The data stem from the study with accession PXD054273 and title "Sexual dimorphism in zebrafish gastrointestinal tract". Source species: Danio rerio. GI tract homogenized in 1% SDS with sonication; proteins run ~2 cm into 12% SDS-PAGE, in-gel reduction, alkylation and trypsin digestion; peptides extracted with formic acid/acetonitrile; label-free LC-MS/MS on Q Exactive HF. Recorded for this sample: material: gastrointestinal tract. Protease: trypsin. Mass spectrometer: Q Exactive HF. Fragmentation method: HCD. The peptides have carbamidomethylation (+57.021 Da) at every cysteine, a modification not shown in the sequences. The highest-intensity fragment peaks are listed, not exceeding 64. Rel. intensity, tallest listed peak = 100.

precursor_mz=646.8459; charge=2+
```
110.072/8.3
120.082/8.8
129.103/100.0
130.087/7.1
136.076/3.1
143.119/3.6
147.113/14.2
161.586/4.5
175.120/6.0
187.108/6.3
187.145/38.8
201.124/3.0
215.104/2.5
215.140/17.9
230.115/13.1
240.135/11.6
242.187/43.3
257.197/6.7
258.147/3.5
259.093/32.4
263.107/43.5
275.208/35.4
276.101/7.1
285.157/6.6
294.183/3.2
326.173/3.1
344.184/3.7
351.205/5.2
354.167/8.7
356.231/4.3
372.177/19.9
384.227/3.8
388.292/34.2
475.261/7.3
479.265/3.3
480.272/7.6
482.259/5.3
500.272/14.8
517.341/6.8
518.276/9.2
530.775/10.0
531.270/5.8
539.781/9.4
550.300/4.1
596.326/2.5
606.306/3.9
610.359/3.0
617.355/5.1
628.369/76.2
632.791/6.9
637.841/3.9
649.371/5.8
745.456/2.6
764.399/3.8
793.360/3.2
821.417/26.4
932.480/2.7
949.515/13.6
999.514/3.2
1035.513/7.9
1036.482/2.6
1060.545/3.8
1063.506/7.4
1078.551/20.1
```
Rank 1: TIEKGDVAQGFK (prob. 99%)
Chemical formula: C57H93N15O19 | Theoretical neutral mass: 1291.6772 Da | Error: +0.0 ppm | Organism: Danio rerio | Neutral mass: 1291.677 Da
Peaks accounted for: 147.11 [y1], 294.18 [y2], 351.21 [y3], 479.27 [y4], 550.30 [y5], 649.37 [y6], 764.40 [y7], 821.42 [y8], 949.52 [y9], 475.26 [y9++], 1078.55 [y10], 539.78 [y10++], 596.33 [y11++], 215.14 [b2], 344.18 [b3], 999.51 [b10], 129.10 [y1-H2O], 130.09 [y1-NH3], 932.48 [y9-NH3], 1060.55 [y10-H2O], 530.78 [y10-H2O++], 531.27 [y10-NH3++], 326.17 [b3-H2O], 187.15 [a2], 637.84 [precursor-H2O++], 120.08 [imm. F]